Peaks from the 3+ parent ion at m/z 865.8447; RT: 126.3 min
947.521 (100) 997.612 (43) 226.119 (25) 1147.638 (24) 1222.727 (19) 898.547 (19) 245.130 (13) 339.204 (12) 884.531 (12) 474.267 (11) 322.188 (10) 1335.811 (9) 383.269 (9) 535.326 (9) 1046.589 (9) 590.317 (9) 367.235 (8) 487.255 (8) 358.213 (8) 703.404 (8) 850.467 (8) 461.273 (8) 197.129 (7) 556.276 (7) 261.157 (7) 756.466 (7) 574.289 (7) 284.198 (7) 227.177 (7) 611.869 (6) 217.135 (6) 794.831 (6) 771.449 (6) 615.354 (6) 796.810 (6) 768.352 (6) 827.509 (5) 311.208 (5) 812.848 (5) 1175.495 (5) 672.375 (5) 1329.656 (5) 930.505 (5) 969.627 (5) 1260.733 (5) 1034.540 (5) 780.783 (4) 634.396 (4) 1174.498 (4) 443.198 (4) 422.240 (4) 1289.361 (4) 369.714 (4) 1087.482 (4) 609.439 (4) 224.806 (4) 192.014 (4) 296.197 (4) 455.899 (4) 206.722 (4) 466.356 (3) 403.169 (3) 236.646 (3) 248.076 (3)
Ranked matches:
- LLGVLLM(+15.99)AAVPAGLITVPFIESINK	0.99
Modifications: oxidation on M7
Monoisotopic mass: 2594.5121 Da
Precursor mass error: +0.1 ppm
Bonds covered: 18 of 24
Protein match: Cytochrome b6-f complex subunit 4 (petD, P23230)
Organism: Chlamydomonas reinhardtii
Neutral mass: 2594.512 Da
Order not shown by the fragments: P11-G13, S22-I23, N24-K25
Fragment assignments: 261.157 y(2); 461.273 y(4); 590.317 y(5); 703.404 y(6); 850.467 y(7); 947.521 y(8); 474.267 y(8)(2+); 1046.589 y(9); 1147.638 y(10); 1260.733 y(11); 771.449 y(22)(3+); 227.177 b(2); 284.198 b(3); 383.269 b(4); 609.439 b(6); 756.466 b(7); 827.509 b(8); 898.547 b(9); 997.612 b(10); 1222.727 b(13); 1335.811 b(14); 930.505 y(8)-NH3; 969.627 a(10); 197.129 int(VP); 217.135 int(PF-CO); 226.119 int(PAG); 245.130 int(PF); 339.204 int(AAVP); 358.213 int(PFI); 487.255 int(PFIE); 574.289 int(PFIES)

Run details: Material from Chlamydomonas reinhardtii was analysed. Proteins were cut into peptides with trypsin. Acquired on Orbitrap Exploris 480.